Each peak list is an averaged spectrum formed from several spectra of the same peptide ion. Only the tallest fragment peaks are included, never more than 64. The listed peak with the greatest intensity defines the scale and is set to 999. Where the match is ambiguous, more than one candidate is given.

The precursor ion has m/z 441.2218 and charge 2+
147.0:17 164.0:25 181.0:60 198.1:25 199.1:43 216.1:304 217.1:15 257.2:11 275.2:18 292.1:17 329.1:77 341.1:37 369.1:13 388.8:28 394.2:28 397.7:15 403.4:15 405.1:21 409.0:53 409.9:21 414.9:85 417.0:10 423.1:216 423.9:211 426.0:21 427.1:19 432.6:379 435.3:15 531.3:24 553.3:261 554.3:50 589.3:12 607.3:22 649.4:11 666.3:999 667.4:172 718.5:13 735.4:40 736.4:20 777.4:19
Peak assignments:
b2-H2O 198.1
b2-NH3 199.1
b2 216.1
y2 275.2
b3 329.1
y6-H2O^2+ 388.8
precursor-H2O^2+ 432.6
y4 553.3
y4 iso1 554.3
b5-H2O 589.3
b5 607.3
y5 666.3
y5 iso1 667.4
b6 735.4
b6 iso1 736.4
Match: SQIDYQK (prob. 0.99)
Mods: none | Molecular formula: C38H60N10O14 | Calculated monoisotopic mass: 880.4290 Da | Intensity explained: 71% | Cleavages seen: 4 of 6 | Taxon: Schizosaccharomyces pombe | Order taken from the database: S1-Q2, D4-Y5

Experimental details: Sample origin: Schizosaccharomyces pombe. The experiment used CID for fragmentation. Fragment tolerance: 0.5 m/z.